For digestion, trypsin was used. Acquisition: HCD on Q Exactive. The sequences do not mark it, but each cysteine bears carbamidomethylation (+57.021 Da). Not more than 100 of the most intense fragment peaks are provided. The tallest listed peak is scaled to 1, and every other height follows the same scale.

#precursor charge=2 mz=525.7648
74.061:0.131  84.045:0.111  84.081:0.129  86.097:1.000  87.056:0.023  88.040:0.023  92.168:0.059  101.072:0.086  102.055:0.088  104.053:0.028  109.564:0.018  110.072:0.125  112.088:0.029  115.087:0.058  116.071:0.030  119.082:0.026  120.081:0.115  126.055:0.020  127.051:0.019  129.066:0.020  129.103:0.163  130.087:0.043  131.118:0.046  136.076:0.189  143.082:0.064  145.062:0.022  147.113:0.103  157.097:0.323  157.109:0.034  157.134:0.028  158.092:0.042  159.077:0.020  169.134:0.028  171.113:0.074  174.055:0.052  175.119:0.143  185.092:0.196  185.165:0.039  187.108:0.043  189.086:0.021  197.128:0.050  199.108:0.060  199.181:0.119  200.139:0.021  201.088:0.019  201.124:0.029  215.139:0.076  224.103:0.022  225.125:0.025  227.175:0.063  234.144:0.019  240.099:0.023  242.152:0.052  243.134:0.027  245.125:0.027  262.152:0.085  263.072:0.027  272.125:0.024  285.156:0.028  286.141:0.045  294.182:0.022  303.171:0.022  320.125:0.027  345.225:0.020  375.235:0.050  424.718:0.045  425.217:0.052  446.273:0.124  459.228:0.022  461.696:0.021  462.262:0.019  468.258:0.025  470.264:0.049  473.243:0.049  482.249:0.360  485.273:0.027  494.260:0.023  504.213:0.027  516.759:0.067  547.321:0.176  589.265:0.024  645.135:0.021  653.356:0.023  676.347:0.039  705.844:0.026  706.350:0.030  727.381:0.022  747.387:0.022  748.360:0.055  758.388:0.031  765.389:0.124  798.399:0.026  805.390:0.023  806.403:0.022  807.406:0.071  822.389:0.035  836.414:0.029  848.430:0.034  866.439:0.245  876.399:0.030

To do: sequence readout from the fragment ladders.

The neutral mass is 1049.515 Da for the 2+ precursor at m/z 525.7648.

The y ladder begins at 19.018 (water plus a proton) and is read from the C-terminus:
y1 175.119: +156.101 = R
y2 262.152: +87.033 = S
y3 375.235: +113.083 = L/I
y4 446.273: +71.038 = A
y5 547.321: +101.048 = T
y ion 765.389: +218.068 = maybe A + M(+15.99), or M + S; order not shown
y ion 866.439: +101.050 = T
From the last y ion to the intact peptide (MH+): 184.08 = maybe P + S; order not shown

b ladder (N-terminus first), start = proton (1.007):
b2 185.092: +184.085 = maybe P + S; order not shown
b3 286.141: +101.049 = T
b ion 504.213: +218.072 = maybe A + M(+15.99), or M + S; order not shown

What the steps support is [184.085 Da]T[218.072 Da]TALSR; they leave the rest open. L = Leu or Ile.

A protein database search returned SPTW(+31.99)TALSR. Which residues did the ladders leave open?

Gap 184.085 -> SP (184.085)
Gap 218.072 -> W(+31.99) (218.069)
Calculated mass 1049.514 Da; observed 1049.515 Da.

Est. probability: 0.90
Peak labels: 74.061 (immonium T); 86.097 (immonium L/I); 112.088 (immonium R-NH3); 157.097 (a2); 157.109 (y1-H2O); 158.092 (y1-NH3); 171.113 (int(PT-CO)); 175.119 (y1); 185.092 (b2); 199.108 (int(PT)); 201.124 (int(LS)); 245.125 (y2-NH3); 262.152 (y2); 286.141 (b3); 320.125 (int(TW(+31.99))); 375.235 (y3); 424.718 (y7-H2O++); 446.273 (y4); 473.243 (y8-H2O++); 482.249 (y8++); 504.213 (b4); 516.759 (precursor-H2O++); 547.321 (y5); 589.265 (int(PTW(+31.99)TA)); 747.387 (y6-H2O); 748.360 (y6-NH3); 765.389 (y6); 848.430 (y7-H2O); 866.439 (y7)